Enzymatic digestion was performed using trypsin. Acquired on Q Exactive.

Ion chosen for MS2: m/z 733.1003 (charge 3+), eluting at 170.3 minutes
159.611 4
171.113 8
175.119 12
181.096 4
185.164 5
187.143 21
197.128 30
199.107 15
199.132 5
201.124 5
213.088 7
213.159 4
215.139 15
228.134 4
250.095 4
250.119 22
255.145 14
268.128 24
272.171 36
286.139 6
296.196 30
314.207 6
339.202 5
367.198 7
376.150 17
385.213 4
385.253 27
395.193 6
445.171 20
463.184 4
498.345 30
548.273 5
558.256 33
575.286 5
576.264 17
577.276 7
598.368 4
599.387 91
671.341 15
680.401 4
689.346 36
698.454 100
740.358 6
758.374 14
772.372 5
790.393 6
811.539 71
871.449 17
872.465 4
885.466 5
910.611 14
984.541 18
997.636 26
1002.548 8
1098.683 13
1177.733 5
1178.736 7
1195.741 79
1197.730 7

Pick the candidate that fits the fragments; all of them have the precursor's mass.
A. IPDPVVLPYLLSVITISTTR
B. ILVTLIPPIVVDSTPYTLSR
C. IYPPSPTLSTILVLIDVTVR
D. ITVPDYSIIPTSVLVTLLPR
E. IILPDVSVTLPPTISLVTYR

It's D: ITVPDYSIIPTSVLVTLLPR.

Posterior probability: 99%
Identified fragments: 175.12 (y1); 272.17 (y2); 385.25 (y3); 498.35 (y4); 599.39 (y5); 698.45 (y6); 811.54 (y7); 910.61 (y8); 997.64 (y9); 1098.68 (y10); 1195.74 (y11); 598.37 (y11 2+); 215.14 (b2); 314.21 (b3); 689.35 (b6); 1002.55 (b9); 255.15 (y2-NH3); 1177.73 (y11-H2O); 197.13 (b2-H2O); 296.20 (b3-H2O); 671.34 (b6-H2O); 758.37 (b7-H2O); 871.45 (b8-H2O); 984.54 (b9-H2O); 187.14 (a2); 171.11 (internal-PT-CO); 181.10 (internal-PT-H2O); 185.16 (internal-VL-CO); 199.11 (internal-PT); 201.12 (internal-TV); 213.09 (internal-PD); 213.16 (internal-VL); 268.13 (internal-PTS-H2O); 286.14 (internal-PTS); 376.15 (internal-PDY); 463.18 (internal-PDYS); 576.26 (internal-PDYSI); 1178.74 (y11-H2O 13C)